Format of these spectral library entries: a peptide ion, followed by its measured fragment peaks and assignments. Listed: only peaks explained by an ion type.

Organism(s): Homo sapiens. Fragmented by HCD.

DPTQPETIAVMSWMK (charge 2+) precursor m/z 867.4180
101.072=34 immonium Q
102.056=19 immonium E
104.053=13 immonium M
129.103=51 y1-H2O
130.087=9 y1-NH3
147.113=16 y1
159.092=49 immonium W
171.113=18 internal-AV
181.097=12 internal-PT-H2O
185.093=89 a2
195.077=28 b2-H2O
199.108=20 internal-PT
212.104=23 internal-TQ-H2O
213.088=68 b2
227.103=31 internal-PE
230.114=21 internal-TQ
231.098=10 internal-ET
274.120=10 internal-SW
278.154=24 y2
296.125=100 b3-H2O
309.156=14 internal-PTQ-H2O
310.140=31 internal-PET-H2O
314.136=62 b3
327.167=14 internal-PTQ
328.151=33 internal-PET
424.185=25 b4-H2O
441.235=15 internal-PETI
442.194=20 b4
464.234=22 y3
512.272=25 internal-PETIA
551.265=31 y4
611.341=24 internal-PETIAV
682.307=42 y5
781.374=18 y6
852.414=30 y7
965.497=10 y8
1066.540=12 y9
1292.636=50 y11
Match confidence: 99%

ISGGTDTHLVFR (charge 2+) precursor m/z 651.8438
173.128=19 a2
175.119=16 y1
201.123=16 b2
216.097=6 internal-GGT
240.134=4 b3-H2O
322.187=21 y2
386.727=7 y6++
421.256=25 y3
444.238=5 y7++
494.763=5 y8++
514.266=5 y9-H2O++
523.274=13 y9++
534.340=24 y4
542.779=14 y10-H2O++
551.785=51 y10++
586.296=24 y11-H2O++
595.301=100 y11++
642.838=14 parent-H2O++
671.398=25 y5
741.348=4 a8
769.350=10 b8
772.445=28 y6
882.434=9 b9
887.472=23 y7
981.508=7 b10
988.517=11 y8
1045.545=10 y9
1102.564=47 y10
1189.594=44 y11
Match confidence: 99%